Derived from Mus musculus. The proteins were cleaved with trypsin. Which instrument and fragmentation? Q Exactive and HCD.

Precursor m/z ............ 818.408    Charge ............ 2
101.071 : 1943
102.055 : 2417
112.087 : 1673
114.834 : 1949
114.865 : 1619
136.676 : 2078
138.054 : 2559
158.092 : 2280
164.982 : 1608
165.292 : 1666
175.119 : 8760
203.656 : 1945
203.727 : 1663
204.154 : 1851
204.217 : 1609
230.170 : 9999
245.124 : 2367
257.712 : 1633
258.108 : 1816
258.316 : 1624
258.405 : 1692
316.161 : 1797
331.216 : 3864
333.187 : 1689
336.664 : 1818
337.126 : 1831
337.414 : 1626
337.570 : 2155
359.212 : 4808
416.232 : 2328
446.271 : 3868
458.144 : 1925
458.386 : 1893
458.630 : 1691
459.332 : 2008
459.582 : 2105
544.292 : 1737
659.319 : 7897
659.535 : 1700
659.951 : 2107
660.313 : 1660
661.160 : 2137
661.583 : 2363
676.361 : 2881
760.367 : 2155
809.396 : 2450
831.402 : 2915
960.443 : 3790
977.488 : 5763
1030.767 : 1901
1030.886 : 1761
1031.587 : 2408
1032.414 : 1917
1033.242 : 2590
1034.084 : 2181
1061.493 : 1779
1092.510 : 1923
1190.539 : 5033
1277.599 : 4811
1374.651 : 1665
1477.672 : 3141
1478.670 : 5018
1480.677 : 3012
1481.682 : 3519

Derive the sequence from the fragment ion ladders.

Since the precursor at m/z 818.408 has charge 2+, its neutral mass is 1634.801 Da.

Starting from water plus a proton (19.018), the y series reads from the C-terminus:
y1 175.119: +156.101 = R
y3 333.187: +158.068 = possibly A + S, or G + T
y4 446.271: +113.084 = L/I
y6 676.361: +230.090 = possibly E + T, or M + V
y 977.488: +301.127 = residues not identified by this step
y 1092.510: +115.022 = D
y 1277.599: +185.089 = possibly A + N, or G + Q
Last y ion to MH+: 358.21 = E with the terminal +229.16

b ladder (N-terminus first), start = proton (1.007):
b1 359.212: +358.205 = E with the terminal +229.16
b2 416.232: +57.020 = G
b3 544.292: +128.060 = Q
b4 659.319: +115.027 = D
b5 760.367: +101.048 = T
b6 831.402: +71.035 = A
b7 960.443: +129.041 = E
b8 1061.493: +101.050 = T
b9 1190.539: +129.046 = E
b11 1374.651: +184.112 = possibly A + L/I
Taking water and the last b ion from MH+ leaves 243.15 = possibly R + S

From b 1374.651, y 333.187 and the neutral mass: 71.02 = A
From b 1374.651, y 175.119 and the neutral mass: 87.05 = S

Result: [+229.1629]-EGQDTAETEIASR, 1634.795 Da (calculated). Telling L from I takes more than these masses.

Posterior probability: 0.99
Fragment ions: 175.119 (y1), 333.187 (y3), 446.271 (y4), 676.361 (y6), 977.488 (y9), 1092.510 (y10), 1277.599 (y12), 359.212 (b1), 416.232 (b2), 544.292 (b3), 659.319 (b4), 760.367 (b5), 831.402 (b6), 960.443 (b7), 1061.493 (b8), 1190.539 (b9), 1374.651 (b11), 158.092 (y1-NH3), 245.124 (y2-NH3), 316.161 (y3-NH3), 331.216 (a1), 809.396 (p-H2O^2), 101.071 (imm. Q), 102.055 (imm. E), 112.087 (imm. R-NH3), 230.170 (tag ion)